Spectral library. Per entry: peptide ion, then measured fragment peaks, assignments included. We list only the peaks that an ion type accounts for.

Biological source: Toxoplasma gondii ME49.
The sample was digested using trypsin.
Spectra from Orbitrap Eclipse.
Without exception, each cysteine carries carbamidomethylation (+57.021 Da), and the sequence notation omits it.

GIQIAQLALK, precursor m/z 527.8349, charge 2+
x=84.044 y=18 [immonium Q-NH3]
x=84.080 y=15 [immonium K-NH3]
x=86.096 y=100 [immonium L/I]
x=101.071 y=22 [immonium Q]
x=129.102 y=18 [y1-H2O+]
x=130.086 y=9 [y1-NH3+]
x=143.118 y=43 [a2+]
x=147.113 y=14 [y1+]
x=171.112 y=18 [b2+]
x=242.150 y=8 [internal IQ]
x=299.171 y=13 [b3+]
x=313.189 y=9 [internal QIA]
x=444.321 y=12 [y4+]
x=643.414 y=31 [y6+]
x=756.498 y=27 [y7+]
x=867.528 y=11 [y8-NH3+]
x=884.555 y=15 [y8+]
Assignment confidence: 0.99